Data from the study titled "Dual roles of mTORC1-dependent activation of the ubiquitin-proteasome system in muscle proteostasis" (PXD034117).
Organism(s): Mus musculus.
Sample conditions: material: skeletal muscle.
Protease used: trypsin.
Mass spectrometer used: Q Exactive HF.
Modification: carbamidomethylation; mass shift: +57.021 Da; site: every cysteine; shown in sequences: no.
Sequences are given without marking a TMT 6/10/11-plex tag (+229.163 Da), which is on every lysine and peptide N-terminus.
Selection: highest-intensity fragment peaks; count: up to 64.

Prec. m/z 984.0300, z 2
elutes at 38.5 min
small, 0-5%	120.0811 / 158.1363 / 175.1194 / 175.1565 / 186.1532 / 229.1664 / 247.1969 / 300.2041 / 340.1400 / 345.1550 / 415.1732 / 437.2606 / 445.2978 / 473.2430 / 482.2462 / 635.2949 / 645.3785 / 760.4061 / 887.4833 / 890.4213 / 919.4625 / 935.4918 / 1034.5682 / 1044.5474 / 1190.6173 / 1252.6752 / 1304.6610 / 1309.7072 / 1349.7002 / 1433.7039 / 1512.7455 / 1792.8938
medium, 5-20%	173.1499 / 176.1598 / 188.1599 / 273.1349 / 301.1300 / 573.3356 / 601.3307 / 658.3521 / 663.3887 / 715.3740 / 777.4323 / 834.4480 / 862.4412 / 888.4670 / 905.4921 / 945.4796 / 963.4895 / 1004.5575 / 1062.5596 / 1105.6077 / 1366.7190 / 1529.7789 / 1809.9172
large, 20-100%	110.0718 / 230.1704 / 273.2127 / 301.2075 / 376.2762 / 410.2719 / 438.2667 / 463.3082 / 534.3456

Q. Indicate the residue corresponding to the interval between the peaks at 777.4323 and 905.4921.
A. The difference is 128.0598, which corresponds to glutamine (Q), residue mass 128.0586.

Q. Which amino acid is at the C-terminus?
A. The residue is lysine (K).

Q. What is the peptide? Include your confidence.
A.
1) AHYGGFTVQNEASK 99%

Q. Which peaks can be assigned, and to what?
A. imm H 110.0718 | imm F 120.0811 | whole tag 230.1704 | internal-HY-CO 273.1349 | a1 273.2127 | internal-HY 301.1300 | b1 301.2075 | y1 376.2762 | a2 410.2719 | internal-HYGG 415.1732 | b2 438.2667 | y2-H2O 445.2978 | y2 463.3082 | b7-H2O^2 473.2430 | b7^2 482.2462 | y3 534.3456 | a3 573.3356 | b3 601.3307 | y4-H2O 645.3785 | b4 658.3521 | y4 663.3887 | b5 715.3740 | y5-NH3 760.4061 | y5 777.4323 | a6 834.4480 | b6 862.4412 | y6-H2O 887.4833 | y6-NH3 888.4670 | y6 905.4921 | a7 935.4918 | b7-H2O 945.4796 | b7 963.4895 | y7 1004.5575 | a8 1034.5682 | b8-H2O 1044.5474 | b8 1062.5596 | y8 1105.6077 | b9 1190.6173 | y9 1252.6752 | b10 1304.6610 | y10 1309.7072 | y11-NH3 1349.7002 | y11 1366.7190 | b11 1433.7039 | y12-NH3 1512.7455 | y12 1529.7789

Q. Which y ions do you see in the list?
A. y1, y2, y3, y4, y5, y6, y7, y8, y9, y10, y11 and y12.

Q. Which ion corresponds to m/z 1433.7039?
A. m/z 1433.7039 is due to b11, that is, the first 11 residues (AHYGGFTVQNE), charge 1+.

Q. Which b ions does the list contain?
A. b1, b2, b3, b4, b5, b6, b7, b8, b9, b10 and b11.

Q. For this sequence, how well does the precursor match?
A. Calculated m/z: 984.0230; error: +7.1 ppm.